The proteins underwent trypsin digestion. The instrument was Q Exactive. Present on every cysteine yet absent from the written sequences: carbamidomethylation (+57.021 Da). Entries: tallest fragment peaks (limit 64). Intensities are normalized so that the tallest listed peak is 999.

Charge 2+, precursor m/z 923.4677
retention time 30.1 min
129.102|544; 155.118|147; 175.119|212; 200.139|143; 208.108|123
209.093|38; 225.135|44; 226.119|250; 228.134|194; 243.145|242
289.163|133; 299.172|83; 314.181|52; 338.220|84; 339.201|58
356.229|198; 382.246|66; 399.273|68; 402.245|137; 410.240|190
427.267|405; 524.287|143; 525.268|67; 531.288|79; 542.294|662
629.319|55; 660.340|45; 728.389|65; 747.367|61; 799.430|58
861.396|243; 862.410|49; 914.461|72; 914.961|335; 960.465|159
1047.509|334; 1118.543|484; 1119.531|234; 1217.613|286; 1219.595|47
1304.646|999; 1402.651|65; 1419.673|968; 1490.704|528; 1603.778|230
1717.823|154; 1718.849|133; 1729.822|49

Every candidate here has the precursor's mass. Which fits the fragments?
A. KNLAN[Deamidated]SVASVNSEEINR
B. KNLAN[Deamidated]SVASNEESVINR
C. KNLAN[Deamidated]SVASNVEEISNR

Option: A; peptide: KNLAN[Deamidated]SVASVNSEEINR. Per candidate, the matched b and y ions number 23 for A, 19 for B and 19 for C.

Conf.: 0.99
Peak assignments: 175.119 -> y1 | 200.139 -> int(NL-CO) | 225.135 -> b2-H2O | 226.119 -> b2-NH3 | 228.134 -> int(NL) | 243.145 -> b2 | 289.163 -> y2 | 299.172 -> int(NLA) | 338.220 -> b3-H2O | 339.201 -> b3-NH3 | 356.229 -> b3 | 399.273 -> a4 | 402.245 -> y3 | 410.240 -> b4-NH3 | 427.267 -> b4 | 524.287 -> b5-H2O | 525.268 -> b5-NH3 | 531.288 -> y4 | 542.294 -> b5 | 629.319 -> b6 | 660.340 -> y5 | 728.389 -> b7 | 747.367 -> y6 | 799.430 -> b8 | 861.396 -> y7 | 914.461 -> precursor-H2O++ | 914.961 -> precursor-NH3++ | 960.465 -> y8 | 1047.509 -> y9 | 1118.543 -> y10 | 1217.613 -> y11 | 1304.646 -> y12 | 1402.651 -> y13-NH3 | 1419.673 -> y13 | 1490.704 -> y14 | 1603.778 -> y15 | 1717.823 -> y16